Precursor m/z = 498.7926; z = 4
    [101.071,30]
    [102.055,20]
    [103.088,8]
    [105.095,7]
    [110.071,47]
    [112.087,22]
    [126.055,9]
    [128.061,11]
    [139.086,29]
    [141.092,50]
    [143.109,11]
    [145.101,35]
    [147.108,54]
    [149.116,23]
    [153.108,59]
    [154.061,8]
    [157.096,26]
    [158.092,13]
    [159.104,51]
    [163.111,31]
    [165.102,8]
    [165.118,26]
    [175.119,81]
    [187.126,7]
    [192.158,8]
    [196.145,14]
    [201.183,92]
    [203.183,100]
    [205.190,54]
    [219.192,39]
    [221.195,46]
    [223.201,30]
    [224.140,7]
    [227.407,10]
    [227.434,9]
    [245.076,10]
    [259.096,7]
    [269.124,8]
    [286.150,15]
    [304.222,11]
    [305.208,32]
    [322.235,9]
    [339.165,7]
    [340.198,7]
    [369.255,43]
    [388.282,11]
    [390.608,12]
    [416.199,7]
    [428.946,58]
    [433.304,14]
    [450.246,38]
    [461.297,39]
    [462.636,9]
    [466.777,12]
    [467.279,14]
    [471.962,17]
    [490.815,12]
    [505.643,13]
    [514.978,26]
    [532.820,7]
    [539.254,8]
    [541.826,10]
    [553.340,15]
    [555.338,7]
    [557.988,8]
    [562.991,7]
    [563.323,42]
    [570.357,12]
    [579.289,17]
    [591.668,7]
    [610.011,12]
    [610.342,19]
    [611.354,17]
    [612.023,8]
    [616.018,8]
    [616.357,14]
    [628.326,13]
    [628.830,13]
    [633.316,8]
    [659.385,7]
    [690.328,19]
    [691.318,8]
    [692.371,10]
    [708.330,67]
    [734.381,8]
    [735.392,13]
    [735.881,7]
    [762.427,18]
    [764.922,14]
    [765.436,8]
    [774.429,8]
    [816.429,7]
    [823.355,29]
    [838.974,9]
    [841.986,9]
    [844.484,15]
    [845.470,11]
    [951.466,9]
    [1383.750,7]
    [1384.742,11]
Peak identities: 175.119 [y1]; 450.246 [y3]; 579.289 [y4]; 708.330 [y5]; 823.355 [y6]; 628.326 [y7(2+)]; 369.255 [b1(2+)]; 390.608 [b2(3+)]; 428.946 [b3(3+)]; 471.962 [b4(3+)]; 514.978 [b5(3+)]; 158.092 [y1-NH3]; 286.150 [y2-NH3]; 690.328 [y5-H2O]; 691.318 [y5-NH3]; 101.071 [imm. Q]; 102.055 [imm. E]; 112.087 [imm. R-NH3]; 628.830 [y7(2+) M+1]
Possible identities:
1. [iTRAQ8plex]-K[iTRAQ8plex]K[iTRAQ8plex]DEEFQR (confident, 98%)
Elemental formula: C67[13C]21H146N23[15N]3O25
Error: -7.8 ppm
Intensity explained: 26%
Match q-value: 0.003
Source protein: GDT1 family protein (TMEM165, A0A452GA78)
Species: Capra hircus

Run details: Sample origin: Capra hircus. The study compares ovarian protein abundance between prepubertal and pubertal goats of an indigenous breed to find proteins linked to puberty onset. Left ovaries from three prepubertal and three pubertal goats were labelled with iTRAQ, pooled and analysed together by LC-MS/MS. Recorded for this sample: strain: Anhui white goat; material: ovary; itraq mix: prepubertal and pubertal ovaries. The digesting enzyme was trypsin. Analysis was carried out on Q Exactive HF.